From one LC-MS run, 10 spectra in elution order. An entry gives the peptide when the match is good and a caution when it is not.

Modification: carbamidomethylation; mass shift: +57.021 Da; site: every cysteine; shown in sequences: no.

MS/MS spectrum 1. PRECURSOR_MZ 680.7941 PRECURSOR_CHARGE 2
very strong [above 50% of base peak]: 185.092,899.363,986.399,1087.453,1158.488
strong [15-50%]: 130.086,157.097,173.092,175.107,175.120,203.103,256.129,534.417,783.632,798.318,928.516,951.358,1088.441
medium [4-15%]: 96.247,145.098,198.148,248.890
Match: TTATSTNCAYDR
Reliability: secure, 99%
Modifications: only the fixed ones; Monoisotopic mass: 1359.5725 Da; Intensity explained: 73%; Bonds covered: 6 of 11
Labelled peaks:
185.09  b2-H2O
986.40  y8
1158.49  y10
1087.45  y9
899.36  y7
203.10  b2
256.13  b3-H2O
175.11  a2
798.32  y6
175.12  y1
173.09  int(TA)
145.10  int(TA-CO)

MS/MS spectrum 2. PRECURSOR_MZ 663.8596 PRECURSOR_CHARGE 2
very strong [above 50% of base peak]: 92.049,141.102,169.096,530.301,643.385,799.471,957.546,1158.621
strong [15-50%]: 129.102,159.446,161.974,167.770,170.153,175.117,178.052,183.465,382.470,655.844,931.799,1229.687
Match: PASNGTGVIAGGAVR
Reliability: probable, 90%
Modifications: none; Monoisotopic mass: 1325.7052 Da; Intensity explained: 54%; Bonds covered: 6 of 14
Labelled peaks:
799.47  y9
169.10  b2
957.55  y11
1158.62  y13
643.39  y7
530.30  y6
141.10  a2
175.12  y1

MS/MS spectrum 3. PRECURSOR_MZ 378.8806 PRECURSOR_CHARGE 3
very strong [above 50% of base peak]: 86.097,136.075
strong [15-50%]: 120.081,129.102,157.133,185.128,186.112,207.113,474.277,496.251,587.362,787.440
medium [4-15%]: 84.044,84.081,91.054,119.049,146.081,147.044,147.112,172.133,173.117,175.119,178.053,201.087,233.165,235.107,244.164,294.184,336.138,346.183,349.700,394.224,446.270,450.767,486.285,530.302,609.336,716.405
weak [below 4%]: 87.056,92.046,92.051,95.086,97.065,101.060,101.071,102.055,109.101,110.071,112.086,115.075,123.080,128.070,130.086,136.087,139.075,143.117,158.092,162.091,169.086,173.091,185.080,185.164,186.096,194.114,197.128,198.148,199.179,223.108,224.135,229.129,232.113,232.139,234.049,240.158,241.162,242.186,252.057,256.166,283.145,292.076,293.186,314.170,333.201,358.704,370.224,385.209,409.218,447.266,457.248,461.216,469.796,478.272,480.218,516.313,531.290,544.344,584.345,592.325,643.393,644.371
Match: unassigned

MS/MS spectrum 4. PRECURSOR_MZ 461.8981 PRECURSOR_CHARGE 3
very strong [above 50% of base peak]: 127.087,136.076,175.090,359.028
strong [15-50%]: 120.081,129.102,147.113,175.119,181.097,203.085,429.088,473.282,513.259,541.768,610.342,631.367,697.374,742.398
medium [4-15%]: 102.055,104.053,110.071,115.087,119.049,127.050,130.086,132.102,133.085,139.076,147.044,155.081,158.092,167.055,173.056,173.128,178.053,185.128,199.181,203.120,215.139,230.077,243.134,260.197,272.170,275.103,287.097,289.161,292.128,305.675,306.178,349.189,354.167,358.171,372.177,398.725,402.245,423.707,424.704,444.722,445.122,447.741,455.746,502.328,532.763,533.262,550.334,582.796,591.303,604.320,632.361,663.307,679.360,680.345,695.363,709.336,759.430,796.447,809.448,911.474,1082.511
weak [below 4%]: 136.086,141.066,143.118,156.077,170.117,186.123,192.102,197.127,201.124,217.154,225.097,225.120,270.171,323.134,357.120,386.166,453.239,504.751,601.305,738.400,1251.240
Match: AMVGN[+0.9840]NVSHALNR
Reliability: favoured, 80%
Other possibilities: AMVGNN[+0.9840]VSHALNR, outside chance, 20%
The doubt is over which residue is modified.
Labelled peaks, assuming the first:
175.09  a2
697.37  y6
541.77  y10++
203.09  b2
473.28  y4
610.34  y5
175.12  y1
513.26  y9++
796.45  y7
455.75  y8++
591.30  y11++
287.10  int(GN[+0.9840]N)
680.35  y6-NH3
110.07  imm. H
289.16  y2
104.05  imm. M
349.19  y6++
402.25  y3
582.80  y11-NH3++
533.26  y10-NH3++
398.73  y7++
158.09  y1-NH3
532.76  y10-H2O++
305.68  y5++
679.36  y6-H2O
386.17  int(VGN[+0.9840]N)
504.75  y9-NH3++

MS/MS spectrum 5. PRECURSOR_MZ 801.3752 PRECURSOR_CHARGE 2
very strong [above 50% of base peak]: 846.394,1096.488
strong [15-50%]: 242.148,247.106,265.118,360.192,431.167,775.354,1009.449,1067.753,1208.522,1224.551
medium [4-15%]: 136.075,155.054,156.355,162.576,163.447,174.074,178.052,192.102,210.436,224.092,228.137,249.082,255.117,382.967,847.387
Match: YTIQSYASTRPEGE
Reliability: probable, 90%
Modifications: none; Monoisotopic mass: 1600.7369 Da; Intensity explained: 66%; Bonds covered: 6 of 13
Labelled peaks:
1096.49  y10
846.39  y8
1009.45  y9
775.35  y7
1224.55  y11
265.12  b2
360.19  b3-H2O
247.11  b2-H2O
242.15  int(IQ)
136.08  imm. Y

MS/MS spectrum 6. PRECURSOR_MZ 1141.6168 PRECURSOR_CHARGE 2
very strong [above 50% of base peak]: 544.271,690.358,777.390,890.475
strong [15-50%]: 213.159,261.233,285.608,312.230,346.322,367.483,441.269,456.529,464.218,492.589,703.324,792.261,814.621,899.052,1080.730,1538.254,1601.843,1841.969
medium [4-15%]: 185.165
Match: VLVEPAAAETTTASGIIIPDNAK as its M+1 isotope
Reliability: uncertain, 60%
Labelled peaks:
544.27  y5
1601.84  y16
213.16  b2
312.23  b3
441.27  b4
185.17  a2

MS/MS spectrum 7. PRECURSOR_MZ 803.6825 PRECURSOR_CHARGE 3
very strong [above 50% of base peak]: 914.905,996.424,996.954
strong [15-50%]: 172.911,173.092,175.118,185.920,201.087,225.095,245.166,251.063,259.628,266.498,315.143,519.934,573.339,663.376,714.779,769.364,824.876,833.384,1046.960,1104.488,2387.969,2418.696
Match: AEDTYYQANNWAAYDDWRR as its M+1 isotope
Reliability: probable, 90%
Modifications: none; Monoisotopic mass: 2407.0254 Da; Intensity explained: 49%; Bonds covered: 7 of 18
Labelled peaks:
914.91  y14++
996.42  y15++
201.09  b2
1046.96  y16++
1104.49  y17++
824.88  y13-NH3++
833.38  y13++
769.36  y12++
173.09  a2
175.12  y1

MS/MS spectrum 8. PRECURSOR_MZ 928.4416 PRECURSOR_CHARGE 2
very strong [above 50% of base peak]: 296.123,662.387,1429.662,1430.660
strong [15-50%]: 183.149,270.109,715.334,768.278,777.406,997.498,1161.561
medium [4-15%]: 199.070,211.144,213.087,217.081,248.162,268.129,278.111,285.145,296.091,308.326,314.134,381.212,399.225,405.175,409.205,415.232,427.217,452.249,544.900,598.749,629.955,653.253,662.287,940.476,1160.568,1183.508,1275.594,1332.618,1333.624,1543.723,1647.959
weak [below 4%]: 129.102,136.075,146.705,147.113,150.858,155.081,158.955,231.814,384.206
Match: no reliable match

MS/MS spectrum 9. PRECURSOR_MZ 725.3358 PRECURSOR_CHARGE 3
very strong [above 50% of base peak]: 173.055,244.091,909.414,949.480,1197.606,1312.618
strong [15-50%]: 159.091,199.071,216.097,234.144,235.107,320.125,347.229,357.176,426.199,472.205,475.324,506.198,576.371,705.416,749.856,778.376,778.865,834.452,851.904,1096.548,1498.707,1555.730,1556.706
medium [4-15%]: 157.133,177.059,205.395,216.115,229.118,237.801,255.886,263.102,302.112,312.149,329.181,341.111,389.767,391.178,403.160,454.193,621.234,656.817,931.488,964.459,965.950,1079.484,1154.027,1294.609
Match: N[+0.9840]GALDFGWDTFDEETKLSK
Reliability: probable, 95%
Modifications: deamidation on N1; Monoisotopic mass: 2172.9851 Da; Intensity explained: 81%; Bonds covered: 16 of 18
Labelled peaks:
1312.62  y11
244.09  b3
173.06  b2
909.41  y15++
949.48  y8
1197.61  y10
851.90  y14++
1096.55  y9
159.09  imm. W
778.38  y13++
834.45  y7
234.14  y2
347.23  y3
216.10  a3
749.86  y12++
320.13  int(DFG)
235.11  int(DF-CO)
576.37  y5
475.32  y4
357.18  b4
472.21  b5
1555.73  y13
1498.71  y12
705.42  y6
329.18  a4
263.10  int(DF)
1294.61  y11-H2O
391.18  int(FGW)
656.82  y11++
229.12  int(LD)
302.11  int(WD)
403.16  int(WDT)
965.95  y16++
454.19  b5-H2O

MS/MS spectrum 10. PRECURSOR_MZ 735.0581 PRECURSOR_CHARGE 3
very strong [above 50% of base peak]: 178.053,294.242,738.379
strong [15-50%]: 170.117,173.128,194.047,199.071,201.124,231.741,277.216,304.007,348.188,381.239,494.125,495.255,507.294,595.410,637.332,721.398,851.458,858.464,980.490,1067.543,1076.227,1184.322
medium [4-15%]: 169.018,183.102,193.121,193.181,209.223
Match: TVGAAM[+15.9949]VLVLYSEITAAFGSGK as its M+2 isotope
Reliability: probable, 90%
Modifications: oxidation on M6; Monoisotopic mass: 2200.1450 Da; Intensity explained: 44%; Bonds covered: 9 of 21
Labelled peaks:
738.38  y8
173.13  a2
495.26  y5
851.46  y9
348.19  y4
858.46  b9
1067.54  y11
637.33  y7
980.49  y10
201.12  b2

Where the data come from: Conditions of this sample: organism: bacterioplankton community (unclassified bacteria); material: seawater, 0.2-3 µm filter fraction (free-living bacteria); setting: coastal North Sea, 1 m depth, spring phytoplankton bloom; time: sampling day 7; time of day: 9 pm (late); fraction: gel slice 20. The digestion used trypsin. Instrument and fragmentation method: Q Exactive, HCD.